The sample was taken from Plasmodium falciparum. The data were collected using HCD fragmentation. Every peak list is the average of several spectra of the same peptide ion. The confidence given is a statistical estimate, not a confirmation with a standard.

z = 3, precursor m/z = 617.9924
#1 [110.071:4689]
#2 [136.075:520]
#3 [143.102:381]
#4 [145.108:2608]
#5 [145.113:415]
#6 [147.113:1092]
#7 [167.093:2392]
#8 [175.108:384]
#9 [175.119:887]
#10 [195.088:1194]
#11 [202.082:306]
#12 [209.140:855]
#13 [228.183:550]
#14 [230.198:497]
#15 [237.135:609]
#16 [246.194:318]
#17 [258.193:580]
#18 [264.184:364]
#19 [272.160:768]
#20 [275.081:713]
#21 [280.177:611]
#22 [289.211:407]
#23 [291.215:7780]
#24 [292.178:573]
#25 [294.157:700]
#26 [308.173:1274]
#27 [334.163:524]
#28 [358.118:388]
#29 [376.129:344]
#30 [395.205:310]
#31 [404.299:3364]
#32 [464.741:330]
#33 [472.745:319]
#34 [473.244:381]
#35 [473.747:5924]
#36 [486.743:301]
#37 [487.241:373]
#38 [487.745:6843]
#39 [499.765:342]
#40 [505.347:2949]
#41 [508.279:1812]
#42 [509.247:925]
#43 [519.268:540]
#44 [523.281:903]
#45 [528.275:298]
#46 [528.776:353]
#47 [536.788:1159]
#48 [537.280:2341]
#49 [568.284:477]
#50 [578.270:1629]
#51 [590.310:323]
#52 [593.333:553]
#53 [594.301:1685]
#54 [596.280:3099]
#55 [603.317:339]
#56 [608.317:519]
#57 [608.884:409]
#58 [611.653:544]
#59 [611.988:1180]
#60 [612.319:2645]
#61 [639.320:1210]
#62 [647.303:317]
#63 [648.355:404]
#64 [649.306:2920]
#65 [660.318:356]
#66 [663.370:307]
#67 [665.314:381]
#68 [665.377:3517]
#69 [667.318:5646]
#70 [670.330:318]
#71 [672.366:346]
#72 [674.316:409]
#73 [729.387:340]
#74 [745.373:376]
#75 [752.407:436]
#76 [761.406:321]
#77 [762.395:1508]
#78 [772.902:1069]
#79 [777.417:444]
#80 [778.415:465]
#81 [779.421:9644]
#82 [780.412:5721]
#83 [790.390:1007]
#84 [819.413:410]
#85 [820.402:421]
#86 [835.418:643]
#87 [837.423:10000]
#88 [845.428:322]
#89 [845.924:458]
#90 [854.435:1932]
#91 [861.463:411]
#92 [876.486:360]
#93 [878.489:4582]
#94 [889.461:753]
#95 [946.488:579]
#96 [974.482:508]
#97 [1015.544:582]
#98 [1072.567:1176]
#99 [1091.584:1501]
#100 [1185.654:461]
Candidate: [+144.1021]-YSNSALGHVNC[+57.0215]TIK[+144.1021]
Posterior probability: 0.99
Next best: n/a
Elemental formula: C74[13C]6H130N22[15N]2O24S | Bond coverage: 13 of 13 | Residues the ladder does not order: none
Fragment assignments:
837.423	b(7)
779.421	y(5)
291.215	y(1)
487.745	b(8)^2+
780.412	y(5) isotope
667.318	b(5)
110.071	imm. H
878.489	y(6)
665.377	y(4)
404.299	y(2)
596.280	b(4)
505.347	y(3)
649.306	b(5)-18
612.319	precursor-17^3+
145.108	cleaved tag
167.093	int(GH-28)
537.280	b(9)^2+
508.279	y(7)^2+
594.301	b(10)^2+
578.270	b(4)-18
762.395	b(6)-18
308.173	b(1)
639.320	a(5)
195.088	int(GH)
611.988	precursor-18^3+
1072.567	y(8)
536.788	y(8)^2+
772.902	y(13)^2+
509.247	b(3)
209.140	int(HV-28)
272.160	int(SAL)
275.081	int(NC[+57.0215])
294.157	int(GHV)
280.177	a(1)
237.135	int(HV)
1015.544	y(7)
946.488	a(8)
593.333	y(9)^2+
136.075	imm. Y
974.482	b(8)
568.284	a(4)
1185.654	y(9)
820.402	b(7)-17
861.463	y(6)-17
819.413	b(7)-18
674.316	b(11)^2+
648.355	y(4)-17
358.118	int(NC[+57.0215]T-18)
665.314	b(11)-18^2+
528.776	b(9)-18^2+ isotope
672.366	y(11)^2+
376.129	int(NC[+57.0215]T)
499.765	y(7)-17^2+
729.387	y(12)^2+
761.406	y(5)-18
395.205	b(2)
202.082	int(SN)
528.275	b(9)-18^2+